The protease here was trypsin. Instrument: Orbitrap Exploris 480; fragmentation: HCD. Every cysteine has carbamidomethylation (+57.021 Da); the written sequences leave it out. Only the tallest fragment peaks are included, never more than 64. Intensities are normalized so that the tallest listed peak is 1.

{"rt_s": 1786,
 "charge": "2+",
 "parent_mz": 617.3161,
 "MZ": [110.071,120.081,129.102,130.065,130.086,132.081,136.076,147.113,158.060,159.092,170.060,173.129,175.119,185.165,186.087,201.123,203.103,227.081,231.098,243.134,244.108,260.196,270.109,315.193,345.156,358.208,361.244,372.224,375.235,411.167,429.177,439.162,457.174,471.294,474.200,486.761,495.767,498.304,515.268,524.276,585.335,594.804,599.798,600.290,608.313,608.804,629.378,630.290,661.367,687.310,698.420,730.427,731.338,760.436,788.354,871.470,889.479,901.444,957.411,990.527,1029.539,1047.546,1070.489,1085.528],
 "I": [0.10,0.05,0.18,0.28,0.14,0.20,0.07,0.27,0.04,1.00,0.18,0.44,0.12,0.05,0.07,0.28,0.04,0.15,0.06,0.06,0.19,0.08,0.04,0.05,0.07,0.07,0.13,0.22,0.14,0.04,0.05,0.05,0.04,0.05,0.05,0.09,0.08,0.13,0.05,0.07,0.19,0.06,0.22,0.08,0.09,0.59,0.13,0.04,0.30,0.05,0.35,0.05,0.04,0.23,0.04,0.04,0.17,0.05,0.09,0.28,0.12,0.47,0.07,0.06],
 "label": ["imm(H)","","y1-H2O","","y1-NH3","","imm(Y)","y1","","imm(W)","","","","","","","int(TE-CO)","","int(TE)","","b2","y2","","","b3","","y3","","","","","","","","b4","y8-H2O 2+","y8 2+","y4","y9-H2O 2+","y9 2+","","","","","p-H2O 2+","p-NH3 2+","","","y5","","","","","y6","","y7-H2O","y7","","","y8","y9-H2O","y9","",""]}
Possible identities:
#1 WGTEVYHTLK [0.99]
Mass error: -1.1 ppm
Intensity explained: 54%
Bond coverage: 9 of 9